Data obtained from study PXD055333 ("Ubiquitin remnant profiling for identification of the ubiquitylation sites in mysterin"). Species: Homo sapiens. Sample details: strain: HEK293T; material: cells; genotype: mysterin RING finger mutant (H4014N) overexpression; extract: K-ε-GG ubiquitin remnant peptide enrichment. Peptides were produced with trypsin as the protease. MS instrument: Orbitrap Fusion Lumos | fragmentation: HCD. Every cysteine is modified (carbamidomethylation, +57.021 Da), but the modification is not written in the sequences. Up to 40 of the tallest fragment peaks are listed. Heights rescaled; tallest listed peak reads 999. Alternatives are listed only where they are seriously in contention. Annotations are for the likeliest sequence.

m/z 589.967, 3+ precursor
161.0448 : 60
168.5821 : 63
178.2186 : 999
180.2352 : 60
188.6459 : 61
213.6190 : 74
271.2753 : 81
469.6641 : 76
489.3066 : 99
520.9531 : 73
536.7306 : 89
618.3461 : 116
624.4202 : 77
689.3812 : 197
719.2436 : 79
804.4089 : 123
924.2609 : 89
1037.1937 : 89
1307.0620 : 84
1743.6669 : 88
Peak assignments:
489.31 → y4
618.35 → y5
689.38 → y6
804.41 → y7
Peptide candidates:
* EVHIEK[+114.0429]NDAETLQK (90%)
Molecular formula: C74H122N22O28
Calculated monoisotopic mass: 1766.8799 Da
Matched intensity: 20%
Backbone bonds with an ion: 4 of 13
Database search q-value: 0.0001
Source protein: Condensin complex subunit 3 (NCAPG, Q9BPX3)
Species: Homo sapiens
Precursor neutral mass: 1766.879 Da
Residues the ladder does not order: E1-N7, T11-K14